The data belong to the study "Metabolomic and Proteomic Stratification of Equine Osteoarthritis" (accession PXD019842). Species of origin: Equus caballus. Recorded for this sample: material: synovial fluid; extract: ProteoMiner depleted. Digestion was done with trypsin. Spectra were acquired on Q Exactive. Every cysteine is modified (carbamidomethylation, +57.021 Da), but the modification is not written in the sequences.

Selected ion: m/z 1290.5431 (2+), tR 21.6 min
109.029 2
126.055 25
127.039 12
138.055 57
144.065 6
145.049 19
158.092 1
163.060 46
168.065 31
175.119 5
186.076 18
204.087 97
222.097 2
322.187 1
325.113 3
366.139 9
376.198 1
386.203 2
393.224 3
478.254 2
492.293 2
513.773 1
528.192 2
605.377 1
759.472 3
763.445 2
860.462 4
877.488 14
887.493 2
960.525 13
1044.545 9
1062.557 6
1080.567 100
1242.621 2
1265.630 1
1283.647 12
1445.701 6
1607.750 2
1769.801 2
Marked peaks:
ion	m/z
y1 +R	175.119
y2 +F	322.187
y3 +A	393.224
y4 +V	492.293
y5 +L	605.377
y7 +GT	763.445
b4	386.203
y1-NH3	158.092
y3-NH3	376.198
oxonium HexNAc fragment	138.055
oxonium HexNAc fragment	144.065
oxonium HexNAc-2H2O	168.065
oxonium HexNAc-H2O	186.076
oxonium HexNAc	204.087
oxonium HexHexNAc	366.139
oxonium Hex2HexNAc	528.192
Y0	877.488
Y1	1080.567
Y2	1283.647
Y3	1445.701
Y4	1607.750
Y5	1769.801
ID: N[Glycan:HexNAc2Hex8]GTLVAFR
Reliability: 0.90
Modified residues: an N-glycan of composition HexNAc2Hex8 on N1 | Elemental formula: C103H170N14O61 | Theoretical neutral mass: 2579.0631 Da | Precursor mass error: +3.3 ppm | Cleavages seen: 6 of 7 | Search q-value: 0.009 | Protein match: SMB domain-containing protein (F6VTD3) | Protein positions: 125-132 | Species: Equus caballus